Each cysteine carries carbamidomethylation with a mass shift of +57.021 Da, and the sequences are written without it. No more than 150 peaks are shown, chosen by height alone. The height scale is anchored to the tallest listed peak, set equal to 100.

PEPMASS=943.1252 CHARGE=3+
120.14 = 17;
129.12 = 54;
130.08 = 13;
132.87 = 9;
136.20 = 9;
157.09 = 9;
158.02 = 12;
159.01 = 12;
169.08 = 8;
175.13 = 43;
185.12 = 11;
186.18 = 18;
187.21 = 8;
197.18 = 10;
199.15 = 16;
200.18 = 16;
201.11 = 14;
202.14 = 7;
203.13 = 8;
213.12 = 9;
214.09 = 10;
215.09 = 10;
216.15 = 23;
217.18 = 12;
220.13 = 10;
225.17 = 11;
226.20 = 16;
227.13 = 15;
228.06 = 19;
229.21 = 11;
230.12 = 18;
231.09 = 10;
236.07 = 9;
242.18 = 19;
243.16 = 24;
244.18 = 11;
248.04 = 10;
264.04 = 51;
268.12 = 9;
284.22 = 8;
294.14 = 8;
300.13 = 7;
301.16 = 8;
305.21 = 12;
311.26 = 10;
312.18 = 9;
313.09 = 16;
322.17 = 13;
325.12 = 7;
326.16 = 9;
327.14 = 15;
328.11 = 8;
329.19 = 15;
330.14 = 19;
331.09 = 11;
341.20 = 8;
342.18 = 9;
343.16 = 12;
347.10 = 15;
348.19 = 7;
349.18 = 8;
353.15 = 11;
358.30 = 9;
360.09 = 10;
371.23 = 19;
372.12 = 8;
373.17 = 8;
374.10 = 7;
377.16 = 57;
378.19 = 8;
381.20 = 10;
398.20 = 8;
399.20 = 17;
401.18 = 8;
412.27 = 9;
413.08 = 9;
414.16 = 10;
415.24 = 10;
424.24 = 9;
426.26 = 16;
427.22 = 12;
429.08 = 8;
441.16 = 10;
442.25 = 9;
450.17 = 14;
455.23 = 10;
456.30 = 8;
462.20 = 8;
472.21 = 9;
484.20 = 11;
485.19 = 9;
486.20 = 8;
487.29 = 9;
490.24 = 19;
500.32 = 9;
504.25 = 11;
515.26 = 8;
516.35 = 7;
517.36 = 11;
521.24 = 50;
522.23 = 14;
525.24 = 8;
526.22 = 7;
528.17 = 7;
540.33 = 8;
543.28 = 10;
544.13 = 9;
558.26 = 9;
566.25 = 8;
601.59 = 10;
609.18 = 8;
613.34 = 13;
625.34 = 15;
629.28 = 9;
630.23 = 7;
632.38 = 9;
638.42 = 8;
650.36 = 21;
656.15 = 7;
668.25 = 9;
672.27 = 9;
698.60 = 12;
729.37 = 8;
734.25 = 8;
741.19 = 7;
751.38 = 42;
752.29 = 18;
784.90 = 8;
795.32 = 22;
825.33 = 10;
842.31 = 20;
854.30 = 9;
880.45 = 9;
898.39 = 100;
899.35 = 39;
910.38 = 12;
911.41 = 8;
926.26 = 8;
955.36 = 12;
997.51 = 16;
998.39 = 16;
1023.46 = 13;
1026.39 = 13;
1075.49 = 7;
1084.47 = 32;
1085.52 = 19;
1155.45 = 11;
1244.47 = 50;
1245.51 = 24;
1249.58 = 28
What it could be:
  LKEIENDLAESQNVCSVFTEAQFR - 99%
Modifications: only the fixed ones | Formula: C121H191N33O43S | Calculated mass: 2826.3494 Da | Share of listed intensity explained: 32% | Bond coverage: 16 of 23 | Organism: Salmonella phage
Explained peaks:
120.14 → imm F
157.09 → y1-H2O
158.02 → y1-NH3
175.13 → y1
225.17 → b2-NH3
242.18 → b2
322.17 → y2
353.15 → b3-H2O
371.23 → b3
450.17 → y3
484.20 → b4
504.25 → y4-NH3
521.24 → y4
522.23 → y4 M+1
613.34 → b5
650.36 → y5
729.37 → y12²⁺
751.38 → y6
752.29 → y6 M+1
825.33 → b7-NH3
842.31 → b7
880.45 → y7-H2O
898.39 → y7
899.35 → y7 M+1
997.51 → y8
1084.47 → y9
1085.52 → y9 M+1
1244.47 → y10
1245.51 → y10 M+1

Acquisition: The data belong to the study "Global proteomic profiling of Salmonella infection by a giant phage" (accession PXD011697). The sample was sourced from Salmonella phage SPN3US. Sample conditions: material: cells; medium: M9CA medium with glucose. Peptides were generated by digestion with trypsin. MS/MS acquired on Orbitrap Fusion Lumos. Expect fragment mass errors of up to 0.5 m/z.